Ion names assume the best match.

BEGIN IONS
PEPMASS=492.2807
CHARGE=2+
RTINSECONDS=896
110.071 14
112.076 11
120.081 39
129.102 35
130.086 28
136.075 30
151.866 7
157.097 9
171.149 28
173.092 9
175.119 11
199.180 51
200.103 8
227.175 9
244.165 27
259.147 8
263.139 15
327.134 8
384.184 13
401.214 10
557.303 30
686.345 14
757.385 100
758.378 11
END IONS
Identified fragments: y1 +R (175.119); y3 +PE (401.214); y5 +GV (557.303); y6 +E (686.345); y7 +A (757.385); b2 +II (227.175); y3-NH3 (384.184); a2 (199.180); internal-GV-CO (129.102); internal-GV (157.097)
Top candidate: IIAEGVPER [0.99]
Modified residues: none
Formula: C43H74N12O14
Precursor error: +2.1 ppm
Matched intensity: 54%
Bond coverage: 5 of 8
Precursor neutral mass: 982.547 Da
Cleavage: one end was not made by the enzyme
Stretches of unproven order: G5-V6, P7-E8

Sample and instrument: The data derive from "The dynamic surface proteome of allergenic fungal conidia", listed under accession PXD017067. enzyme=trypsin. Note that the instrument was Q Exactive.